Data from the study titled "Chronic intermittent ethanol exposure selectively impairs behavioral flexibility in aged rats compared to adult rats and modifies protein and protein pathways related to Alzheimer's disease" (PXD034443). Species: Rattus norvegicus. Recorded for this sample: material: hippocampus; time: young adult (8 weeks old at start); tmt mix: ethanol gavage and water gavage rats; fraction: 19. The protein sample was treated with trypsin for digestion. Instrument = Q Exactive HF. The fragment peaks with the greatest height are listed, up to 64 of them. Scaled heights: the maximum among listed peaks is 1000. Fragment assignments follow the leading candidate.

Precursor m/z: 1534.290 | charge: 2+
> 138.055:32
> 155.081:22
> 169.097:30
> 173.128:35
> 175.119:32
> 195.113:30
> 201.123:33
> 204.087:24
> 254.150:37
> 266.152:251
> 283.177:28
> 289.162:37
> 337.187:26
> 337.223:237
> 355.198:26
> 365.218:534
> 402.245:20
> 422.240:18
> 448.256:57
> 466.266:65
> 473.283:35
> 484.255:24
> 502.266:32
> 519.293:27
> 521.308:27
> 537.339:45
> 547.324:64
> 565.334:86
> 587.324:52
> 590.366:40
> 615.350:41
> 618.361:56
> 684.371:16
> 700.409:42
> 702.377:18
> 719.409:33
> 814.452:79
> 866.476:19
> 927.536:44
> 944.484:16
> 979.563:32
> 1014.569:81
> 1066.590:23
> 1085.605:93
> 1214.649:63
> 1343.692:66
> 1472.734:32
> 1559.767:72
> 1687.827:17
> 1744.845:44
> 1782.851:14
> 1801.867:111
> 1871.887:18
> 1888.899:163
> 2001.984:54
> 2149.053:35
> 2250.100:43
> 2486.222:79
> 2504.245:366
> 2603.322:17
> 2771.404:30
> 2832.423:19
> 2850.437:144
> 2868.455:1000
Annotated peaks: 175.119 -> y1 | 289.162 -> y2 | 402.245 -> y3 | 473.283 -> y4 | 587.324 -> y5 | 700.409 -> y6 | 814.452 -> y7 | 927.536 -> y8 | 1014.569 -> y9 | 1085.605 -> y10 | 1214.649 -> y11 | 1343.692 -> y12 | 1472.734 -> y13 | 1559.767 -> y14 | 1687.827 -> y15 | 1744.845 -> y16 | 1801.867 -> y17 | 1888.899 -> y18 | 2001.984 -> y19 | 2149.053 -> y20 | 2250.100 -> y21 | 201.123 -> b2 | 466.266 -> b5 | 565.334 -> b6 | 719.409 -> b8 | 1066.590 -> b11 | 1871.887 -> y18-NH3 | 2486.222 -> y24-NH3 | 2850.437 -> y28-NH3 | 448.256 -> b5-H2O | 547.324 -> b6-H2O | 173.128 -> a2 | 537.339 -> a6 | 254.150 -> internal-VPG | 266.152 -> internal-PPA | 355.198 -> internal-PGVT | 365.218 -> internal-VPPA | 422.240 -> internal-PAVPG | 502.266 -> internal-PGVTF | 519.293 -> internal-PPAVPG | 521.308 -> internal-PAVPGV | 615.350 -> internal-PGVTFL
Possible peptides:
1. TVPPAVPGVTFLSGGQSEEEASLNLNAINR | near certain, 99%
Mods: none
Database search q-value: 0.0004
Neutral mass: 3066.565 Da
Residues whose order the peaks leave open: T1-V2, P3-A5, P7-G8